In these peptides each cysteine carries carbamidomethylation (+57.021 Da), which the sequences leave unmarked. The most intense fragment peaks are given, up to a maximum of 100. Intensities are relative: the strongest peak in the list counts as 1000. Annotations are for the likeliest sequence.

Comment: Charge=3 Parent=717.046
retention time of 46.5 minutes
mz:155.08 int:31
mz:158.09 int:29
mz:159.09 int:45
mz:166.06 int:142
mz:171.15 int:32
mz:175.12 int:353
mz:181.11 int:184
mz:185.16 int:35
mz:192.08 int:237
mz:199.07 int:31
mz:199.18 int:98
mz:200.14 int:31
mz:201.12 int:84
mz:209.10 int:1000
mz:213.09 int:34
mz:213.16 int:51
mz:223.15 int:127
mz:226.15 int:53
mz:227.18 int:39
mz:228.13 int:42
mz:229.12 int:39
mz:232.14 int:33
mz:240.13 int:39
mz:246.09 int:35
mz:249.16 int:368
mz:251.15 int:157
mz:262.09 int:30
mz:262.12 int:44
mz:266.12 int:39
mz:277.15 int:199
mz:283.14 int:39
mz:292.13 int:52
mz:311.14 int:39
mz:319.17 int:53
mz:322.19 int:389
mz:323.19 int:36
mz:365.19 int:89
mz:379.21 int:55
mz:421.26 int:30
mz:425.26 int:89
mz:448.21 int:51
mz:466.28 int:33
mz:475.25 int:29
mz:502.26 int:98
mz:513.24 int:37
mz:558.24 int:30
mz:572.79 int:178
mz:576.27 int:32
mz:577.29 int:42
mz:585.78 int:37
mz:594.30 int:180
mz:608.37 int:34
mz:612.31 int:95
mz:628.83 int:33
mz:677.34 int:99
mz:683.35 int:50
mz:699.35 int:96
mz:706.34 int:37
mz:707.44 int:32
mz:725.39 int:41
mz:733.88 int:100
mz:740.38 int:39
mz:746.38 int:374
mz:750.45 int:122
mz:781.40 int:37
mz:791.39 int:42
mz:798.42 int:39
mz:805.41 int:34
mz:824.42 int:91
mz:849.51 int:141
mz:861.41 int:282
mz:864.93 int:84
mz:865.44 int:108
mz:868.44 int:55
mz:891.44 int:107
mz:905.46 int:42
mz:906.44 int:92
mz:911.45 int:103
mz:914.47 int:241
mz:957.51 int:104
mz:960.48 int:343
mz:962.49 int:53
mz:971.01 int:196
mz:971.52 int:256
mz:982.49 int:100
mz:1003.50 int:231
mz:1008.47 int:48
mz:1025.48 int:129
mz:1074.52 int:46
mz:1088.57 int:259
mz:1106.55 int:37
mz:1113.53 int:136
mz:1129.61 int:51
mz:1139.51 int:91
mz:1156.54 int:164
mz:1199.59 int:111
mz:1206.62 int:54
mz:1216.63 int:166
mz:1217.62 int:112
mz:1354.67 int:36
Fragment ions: 175.12 [y(1) +R] | 232.14 [y(2) +G] | 319.17 [y(3) +S] | 448.21 [y(4) +E] | 576.27 [y(5) +Q] | 746.38 [y(7) +GL] | 861.41 [y(8) +D] | 960.48 [y(9) +V] | 1088.57 [y(10) +K] | 1216.63 [y(11) +Q] | 677.34 [y(12)^2 +H] | 733.88 [y(13)^2 +L] | 791.39 [y(14)^2 +D] | 864.93 [y(15)^2 +F] | 914.47 [y(16)^2 +V] | 971.01 [y(17)^2 +I] | 209.10 [b(2) +AH] | 322.19 [b(3) +I] | 421.26 [b(4) +V] | 683.35 [b(6) +FD] | 158.09 [y(1)-NH3] | 1199.59 [y(11)-NH3] | 725.39 [y(13)-NH3^2] | 905.46 [y(16)-H2O^2] | 962.49 [y(17)-NH3^2] | 181.11 [a(2)] | 185.16 [int. IV-CO] | 201.12 [int. DL-CO] | 213.16 [int. IV] | 223.15 [int. HI-CO] | 229.12 [int. DL] | 251.15 [int. HI] | 266.12 [int. HQ] | 379.21 [int. LHQ] | 475.25 [int. IVFD] | 513.24 [int. FDLH] | 865.44 [y(15)^2+i] | 971.52 [y(17)^2+i]
Best match: AHIVFDLHQKVDGLQESGR
Posterior probability: 99%
PTMs: none | Formula: C94H149N29O29 | Share of listed intensity explained: 53% | Cleavages seen: 16 of 18 | Source protein: Adenylosuccinate synthetase (DPMN_101298, A0A9D4R8Z8) | Species: Dreissena polymorpha | Residues the ladder does not order: A1-H2, G13-L14

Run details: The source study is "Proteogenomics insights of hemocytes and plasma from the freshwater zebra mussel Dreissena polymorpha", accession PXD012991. Taxon: Dreissena polymorpha. Proteolysis: trypsin. The mass spectrometer used for acquisition was Q Exactive.